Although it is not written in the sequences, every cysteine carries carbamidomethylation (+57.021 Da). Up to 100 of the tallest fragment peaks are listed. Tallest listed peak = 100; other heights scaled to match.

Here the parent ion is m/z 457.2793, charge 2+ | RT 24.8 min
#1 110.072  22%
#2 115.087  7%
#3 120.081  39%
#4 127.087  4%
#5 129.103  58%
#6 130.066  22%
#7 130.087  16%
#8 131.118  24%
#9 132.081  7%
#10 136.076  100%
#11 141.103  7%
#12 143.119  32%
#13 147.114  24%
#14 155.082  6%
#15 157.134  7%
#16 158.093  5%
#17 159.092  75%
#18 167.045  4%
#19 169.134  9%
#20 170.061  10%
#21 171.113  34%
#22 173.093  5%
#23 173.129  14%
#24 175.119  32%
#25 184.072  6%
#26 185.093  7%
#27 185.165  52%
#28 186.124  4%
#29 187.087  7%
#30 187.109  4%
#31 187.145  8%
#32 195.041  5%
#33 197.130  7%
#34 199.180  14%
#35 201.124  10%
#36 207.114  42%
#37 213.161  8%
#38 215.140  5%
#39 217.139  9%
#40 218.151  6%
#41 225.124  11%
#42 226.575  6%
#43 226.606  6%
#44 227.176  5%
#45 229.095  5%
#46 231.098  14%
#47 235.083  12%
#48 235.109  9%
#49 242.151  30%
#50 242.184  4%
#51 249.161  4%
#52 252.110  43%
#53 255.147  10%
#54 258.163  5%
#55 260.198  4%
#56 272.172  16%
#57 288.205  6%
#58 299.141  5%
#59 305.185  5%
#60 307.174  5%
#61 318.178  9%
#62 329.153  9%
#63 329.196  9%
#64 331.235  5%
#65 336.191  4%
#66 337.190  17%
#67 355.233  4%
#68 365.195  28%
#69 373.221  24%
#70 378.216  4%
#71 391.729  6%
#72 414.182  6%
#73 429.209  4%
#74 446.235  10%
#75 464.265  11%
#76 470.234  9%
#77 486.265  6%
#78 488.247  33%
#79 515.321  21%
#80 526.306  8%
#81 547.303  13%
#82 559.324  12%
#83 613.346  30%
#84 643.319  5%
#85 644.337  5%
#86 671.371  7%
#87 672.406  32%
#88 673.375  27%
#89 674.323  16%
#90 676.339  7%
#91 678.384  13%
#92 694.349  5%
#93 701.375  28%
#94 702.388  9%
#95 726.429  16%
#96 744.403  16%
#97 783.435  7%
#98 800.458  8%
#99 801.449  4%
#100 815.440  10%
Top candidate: LQLLQGNK
Certainty: fairly high
Modifications: none
Molecular formula: C40H72N12O12
Matched intensity: 15%
Labelled peaks: 129.103 -> y1-H2O, 672.406 -> y6, 242.151 -> b2, 147.114 -> y1, 130.087 -> y1-NH3, 559.324 -> y5, 225.124 -> b2-NH3, 446.235 -> y4, 318.178 -> y3, 800.458 -> y7, 783.435 -> y7-NH3, 429.209 -> y4-NH3, 355.233 -> b3

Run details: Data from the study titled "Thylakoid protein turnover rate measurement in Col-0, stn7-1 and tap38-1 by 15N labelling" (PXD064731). Material from Arabidopsis thaliana was analysed. The digestion used trypsin. The peptide ions were fragmented by HCD; the mass spectrometer was Orbitrap Exploris 240.